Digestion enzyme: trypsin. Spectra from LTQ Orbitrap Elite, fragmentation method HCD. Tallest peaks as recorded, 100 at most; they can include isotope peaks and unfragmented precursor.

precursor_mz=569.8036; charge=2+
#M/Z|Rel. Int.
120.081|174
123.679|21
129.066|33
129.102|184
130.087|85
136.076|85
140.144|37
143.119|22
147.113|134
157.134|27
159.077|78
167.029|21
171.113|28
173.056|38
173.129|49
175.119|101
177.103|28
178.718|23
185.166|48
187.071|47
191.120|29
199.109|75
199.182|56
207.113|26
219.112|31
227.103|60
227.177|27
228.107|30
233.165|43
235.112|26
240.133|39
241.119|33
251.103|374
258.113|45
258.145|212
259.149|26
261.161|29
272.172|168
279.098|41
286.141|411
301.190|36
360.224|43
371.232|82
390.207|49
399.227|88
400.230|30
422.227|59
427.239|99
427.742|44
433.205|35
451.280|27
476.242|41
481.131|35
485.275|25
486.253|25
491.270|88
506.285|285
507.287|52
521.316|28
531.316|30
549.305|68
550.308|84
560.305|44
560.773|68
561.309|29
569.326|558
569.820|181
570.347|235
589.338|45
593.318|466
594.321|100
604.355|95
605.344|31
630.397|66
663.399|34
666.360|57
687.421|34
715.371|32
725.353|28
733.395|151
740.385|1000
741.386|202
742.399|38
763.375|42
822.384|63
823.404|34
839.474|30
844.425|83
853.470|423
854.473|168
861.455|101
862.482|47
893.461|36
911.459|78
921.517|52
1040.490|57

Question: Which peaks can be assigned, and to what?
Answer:
- y1, 175.119
- y2, 272.172
- y4, 506.285
- y5, 593.318
- y6, 740.385
- y7, 853.470
- y7^2+, 427.239
- b2, 173.056
- b3, 286.141
- b4, 399.227
- a3, 258.145
- a4, 371.232
- int GI-28, 143.119
- int GI, 171.113
- int II-28, 199.182
- int II, 227.177
- int IF-28, 233.165
- int IF, 261.161
- immonium F, 120.081
- a3 isotope, 259.149
- b4 isotope, 400.230
- y7^2+ isotope, 427.742
- y4 isotope, 507.287
- y5 isotope, 594.321
- y6 isotope, 741.386
- y7 isotope, 854.473

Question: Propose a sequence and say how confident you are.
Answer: N(deam)GIIFSPHPR
Probability correct: 98%

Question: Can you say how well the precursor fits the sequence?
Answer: The error is -0.4 ppm, given a calculated m/z of 569.8038.